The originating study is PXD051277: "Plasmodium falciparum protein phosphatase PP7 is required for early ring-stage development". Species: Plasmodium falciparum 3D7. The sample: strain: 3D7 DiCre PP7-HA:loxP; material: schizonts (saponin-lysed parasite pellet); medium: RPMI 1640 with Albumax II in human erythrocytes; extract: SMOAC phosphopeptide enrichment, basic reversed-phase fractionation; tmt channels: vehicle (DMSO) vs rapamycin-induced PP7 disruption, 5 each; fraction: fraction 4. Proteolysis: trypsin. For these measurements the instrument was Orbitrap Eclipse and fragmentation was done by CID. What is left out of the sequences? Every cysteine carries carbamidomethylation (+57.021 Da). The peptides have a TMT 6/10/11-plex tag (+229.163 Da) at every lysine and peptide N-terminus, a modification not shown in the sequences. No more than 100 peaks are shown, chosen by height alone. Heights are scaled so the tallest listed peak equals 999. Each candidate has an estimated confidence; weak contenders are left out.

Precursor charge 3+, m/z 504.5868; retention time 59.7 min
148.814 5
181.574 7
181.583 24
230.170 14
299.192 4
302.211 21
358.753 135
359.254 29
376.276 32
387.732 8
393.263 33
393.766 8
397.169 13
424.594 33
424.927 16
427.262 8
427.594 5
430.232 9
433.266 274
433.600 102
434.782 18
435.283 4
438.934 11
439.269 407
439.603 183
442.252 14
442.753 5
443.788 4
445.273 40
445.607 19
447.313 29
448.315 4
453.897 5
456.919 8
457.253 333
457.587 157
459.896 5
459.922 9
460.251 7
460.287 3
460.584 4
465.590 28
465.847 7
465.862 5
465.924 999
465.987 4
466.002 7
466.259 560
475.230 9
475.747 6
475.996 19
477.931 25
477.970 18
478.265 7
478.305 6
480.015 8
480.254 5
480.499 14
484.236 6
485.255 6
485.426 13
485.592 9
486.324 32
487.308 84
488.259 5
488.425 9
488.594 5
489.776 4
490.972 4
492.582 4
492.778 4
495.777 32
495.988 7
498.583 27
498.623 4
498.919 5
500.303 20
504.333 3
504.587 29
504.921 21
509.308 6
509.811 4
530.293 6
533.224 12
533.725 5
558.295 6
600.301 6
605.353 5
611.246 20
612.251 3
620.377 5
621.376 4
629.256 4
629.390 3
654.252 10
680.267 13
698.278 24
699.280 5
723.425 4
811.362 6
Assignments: 376.276 -> y(1) +K | 447.313 -> y(2) +A | 302.211 -> y(3)++ +R | 358.753 -> y(4)++ +L | 442.252 -> y(5)++ +S[Phospho] | 492.778 -> y(6)++ +T | 558.295 -> y(7)++ +M | 397.169 -> b(1) +S[Phospho] | 629.256 -> b(3) +MT | 533.224 -> b(6)++ +S[Phospho]LR | 393.263 -> y(5)-H3PO4++ | 443.788 -> y(6)-H3PO4++ | 509.308 -> y(7)-H3PO4++ | 430.232 -> b(2)-H3PO4 | 611.246 -> b(3)-H2O | 698.278 -> b(4)-H3PO4 | 811.362 -> b(5)-H3PO4 | 484.236 -> b(6)-H3PO4++ | 498.583 -> precursor-H2O+++ | 504.587 -> precursor+++ | 230.170 -> intact tag | 359.254 -> y(4)++ iso1 | 393.766 -> y(5)-H3PO4++ iso1 | 442.753 -> y(5)++ iso1 | 448.315 -> y(2) iso1 | 498.919 -> precursor-H2O+++ iso1 | 504.921 -> precursor+++ iso1 | 509.811 -> y(7)-H3PO4++ iso1 | 533.725 -> b(6)++ iso1 | 612.251 -> b(3)-H2O iso1 | 699.280 -> b(4)-H3PO4 iso1
ID: S[Phospho]MTS[Phospho]LRAK
Probability correct: 90%
PTMs: phosphorylation on S1 and phosphorylation on S4 | Molecular formula: C52[13C]8H110N14[15N]2O22P2S | Mass error: +0.0 ppm | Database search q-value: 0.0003 | Protein: 60S ribosomal protein L7, putative (PF3D7_0307200, O97250) | Location: 16-23 | Species: Plasmodium falciparum | Measured neutral mass: 1510.739 Da